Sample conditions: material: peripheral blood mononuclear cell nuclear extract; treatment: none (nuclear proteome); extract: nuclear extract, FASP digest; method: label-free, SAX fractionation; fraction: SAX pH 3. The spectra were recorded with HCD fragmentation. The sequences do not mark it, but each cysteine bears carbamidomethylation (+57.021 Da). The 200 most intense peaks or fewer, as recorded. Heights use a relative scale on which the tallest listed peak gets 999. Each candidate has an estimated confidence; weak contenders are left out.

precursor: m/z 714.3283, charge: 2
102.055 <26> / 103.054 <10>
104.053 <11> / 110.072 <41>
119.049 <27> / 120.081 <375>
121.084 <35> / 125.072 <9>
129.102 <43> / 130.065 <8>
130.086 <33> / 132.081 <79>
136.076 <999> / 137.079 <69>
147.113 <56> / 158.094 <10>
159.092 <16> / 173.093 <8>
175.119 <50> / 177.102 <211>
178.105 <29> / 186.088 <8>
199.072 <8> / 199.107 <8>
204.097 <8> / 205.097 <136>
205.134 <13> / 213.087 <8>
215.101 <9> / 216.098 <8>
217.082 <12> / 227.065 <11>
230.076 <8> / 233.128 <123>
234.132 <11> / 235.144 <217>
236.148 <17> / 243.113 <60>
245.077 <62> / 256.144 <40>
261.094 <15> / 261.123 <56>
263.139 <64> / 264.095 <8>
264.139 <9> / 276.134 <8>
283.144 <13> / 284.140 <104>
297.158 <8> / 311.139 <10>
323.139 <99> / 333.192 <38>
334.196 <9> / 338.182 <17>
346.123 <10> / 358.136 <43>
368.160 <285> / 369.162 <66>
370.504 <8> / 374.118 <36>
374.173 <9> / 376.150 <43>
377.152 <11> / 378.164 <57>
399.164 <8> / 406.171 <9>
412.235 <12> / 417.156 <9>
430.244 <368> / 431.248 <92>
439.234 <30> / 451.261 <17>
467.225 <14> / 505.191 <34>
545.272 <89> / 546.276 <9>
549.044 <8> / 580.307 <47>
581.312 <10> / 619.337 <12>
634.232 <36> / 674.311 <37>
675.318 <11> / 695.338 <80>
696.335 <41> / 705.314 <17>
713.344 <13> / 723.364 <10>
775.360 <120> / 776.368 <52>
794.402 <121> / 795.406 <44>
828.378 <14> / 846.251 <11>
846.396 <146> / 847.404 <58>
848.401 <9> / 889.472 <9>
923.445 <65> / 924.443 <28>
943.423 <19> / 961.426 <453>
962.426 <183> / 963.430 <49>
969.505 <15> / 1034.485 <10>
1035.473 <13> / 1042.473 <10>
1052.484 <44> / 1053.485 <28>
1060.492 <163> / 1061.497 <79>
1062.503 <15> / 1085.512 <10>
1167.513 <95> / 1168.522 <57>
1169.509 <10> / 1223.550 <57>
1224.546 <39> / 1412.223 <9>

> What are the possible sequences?
GFYVDATEDPWK
Confidence in the match: 0.99

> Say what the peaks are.
  147.113 y1 +K
  333.192 y2 +W
  430.244 y3 +P
  545.272 y4 +D
  674.311 y5 +E
  775.360 y6 +T
  846.396 y7 +A
  961.426 y8 +D
  1060.492 y9 +V
  1223.550 y10 +Y
  205.097 b2 +GF
  368.160 b3 +Y
  467.225 b4 +V
  129.102 y1-H2O
  130.086 y1-NH3
  412.235 y3-H2O
  828.378 y7-H2O
  943.423 y8-H2O
  1042.473 y9-H2O
  177.102 a2
  439.234 a4
  705.314 p-H2O++
  173.093 internal-AT
  213.087 internal-DP
  215.101 internal-VD
  217.082 internal-ED-CO
  227.065 internal-ED-H2O
  235.144 internal-YV-CO
  245.077 internal-ED
  256.144 internal-PW-CO
  263.139 internal-YV
  283.144 internal-FY-CO
  284.140 internal-PW
  311.139 internal-FY
  346.123 internal-TED
  378.164 internal-YVD
  399.164 internal-DPW
  102.055 immonium E
  120.081 immonium F
  136.076 immonium Y
  159.092 immonium W
  121.084 immonium F isotope
  137.079 immonium Y isotope
  178.105 a2 isotope
  236.148 internal-YV-CO isotope
  264.139 internal-YV isotope
  334.196 y2 isotope
  369.162 b3 isotope
  431.248 y3 isotope
  546.276 y4 isotope
  675.318 y5 isotope
  776.368 y6 isotope
  847.404 y7 isotope
  848.401 y7 2nd isotope
  962.426 y8 isotope
  963.430 y8 2nd isotope
  1061.497 y9 isotope
  1062.503 y9 2nd isotope
  1224.546 y10 isotope